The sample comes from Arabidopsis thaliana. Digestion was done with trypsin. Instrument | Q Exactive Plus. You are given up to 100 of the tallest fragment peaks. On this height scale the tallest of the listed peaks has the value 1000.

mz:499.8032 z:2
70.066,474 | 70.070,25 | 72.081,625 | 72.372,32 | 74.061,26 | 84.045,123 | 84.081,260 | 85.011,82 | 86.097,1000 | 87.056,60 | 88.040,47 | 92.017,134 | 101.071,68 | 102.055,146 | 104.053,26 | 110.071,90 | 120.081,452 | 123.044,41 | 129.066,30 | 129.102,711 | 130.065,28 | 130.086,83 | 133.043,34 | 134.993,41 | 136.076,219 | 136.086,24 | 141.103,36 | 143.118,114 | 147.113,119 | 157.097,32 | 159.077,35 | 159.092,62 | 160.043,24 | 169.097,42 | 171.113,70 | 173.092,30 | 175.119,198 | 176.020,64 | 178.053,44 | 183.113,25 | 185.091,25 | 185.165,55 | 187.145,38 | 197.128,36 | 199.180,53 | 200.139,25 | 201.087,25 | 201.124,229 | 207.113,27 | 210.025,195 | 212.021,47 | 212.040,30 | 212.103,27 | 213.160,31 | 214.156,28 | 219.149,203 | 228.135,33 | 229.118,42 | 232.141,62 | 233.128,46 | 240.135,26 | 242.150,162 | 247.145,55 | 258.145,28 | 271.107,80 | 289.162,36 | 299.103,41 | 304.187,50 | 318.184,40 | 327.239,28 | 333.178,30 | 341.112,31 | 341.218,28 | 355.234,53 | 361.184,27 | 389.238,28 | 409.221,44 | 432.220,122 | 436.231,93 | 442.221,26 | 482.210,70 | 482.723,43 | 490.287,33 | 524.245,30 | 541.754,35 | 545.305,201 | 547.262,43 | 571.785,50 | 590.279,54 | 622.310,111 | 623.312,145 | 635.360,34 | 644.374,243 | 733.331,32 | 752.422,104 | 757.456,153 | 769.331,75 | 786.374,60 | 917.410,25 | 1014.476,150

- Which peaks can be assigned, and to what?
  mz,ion
175.119,y1 +R
232.141,y2 +G
361.184,y3 +E
432.220,y4 +A
545.305,y5 +L
644.374,y6 +V
757.456,y7 +I
129.066,b2 +AG
242.150,b3 +I
355.234,b4 +I
101.071,a2
214.156,a3
327.239,a4
72.081,imm V
84.045,imm E-H2O
86.097,imm L/I
102.055,imm E

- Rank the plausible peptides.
  AGIIVLAEGR
Chance of being right: 0.99

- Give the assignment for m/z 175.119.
  m/z 175.119 = y1; the last residue (R), charge 1+.

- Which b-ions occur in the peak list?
  b2, b3 and b4.

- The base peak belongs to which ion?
  At m/z 86.097: imm L/I, corresponding to the immonium ion of leucine or isoleucine.